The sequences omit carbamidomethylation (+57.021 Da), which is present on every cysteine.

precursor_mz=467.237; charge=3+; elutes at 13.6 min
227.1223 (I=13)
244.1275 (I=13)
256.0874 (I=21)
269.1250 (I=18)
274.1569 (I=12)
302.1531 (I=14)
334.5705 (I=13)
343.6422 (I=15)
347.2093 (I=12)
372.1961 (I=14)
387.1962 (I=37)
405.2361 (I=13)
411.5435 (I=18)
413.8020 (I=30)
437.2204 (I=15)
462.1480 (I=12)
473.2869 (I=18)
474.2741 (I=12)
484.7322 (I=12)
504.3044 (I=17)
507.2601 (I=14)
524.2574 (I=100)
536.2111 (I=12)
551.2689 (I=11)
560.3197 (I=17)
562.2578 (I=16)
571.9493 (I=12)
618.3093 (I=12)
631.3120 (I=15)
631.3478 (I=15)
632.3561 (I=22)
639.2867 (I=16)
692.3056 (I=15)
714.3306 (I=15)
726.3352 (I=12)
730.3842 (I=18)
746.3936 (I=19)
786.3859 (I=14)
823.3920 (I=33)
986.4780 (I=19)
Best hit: AVDKYIADHPDR - probable
Modified residues: none | Formula: C61H94N18O20 | Theoretical neutral mass: 1398.6892 Da | Backbone bonds with an ion: 6 of 11 | Protein: Glycine betaine/L-proline ABC transporter, periplasmic glycine betaine-binding protein, hypothetical (BruAb2_0494, Q578M1) | Taxon: Brucella abortus | Neutral mass: 1398.689 Da
Ions assigned:
524.2574: y4
387.1962: y3
823.3920: y7
986.4780: y8
639.2867: y5
692.3056: y6-H2O
372.1961: y9 3+
507.2601: b9 2+
484.7322: y8-H2O 2+

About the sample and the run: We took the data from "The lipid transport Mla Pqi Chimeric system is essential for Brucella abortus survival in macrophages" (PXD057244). Taxonomy: Brucella abortus. Experimental condition: material: cell lysate; extract: Strep-tag affinity pull-down of MpcA (MagStrep XT beads). Proteolysis was carried out with trypsin. What were the spectra measured on? timsTOF Pro.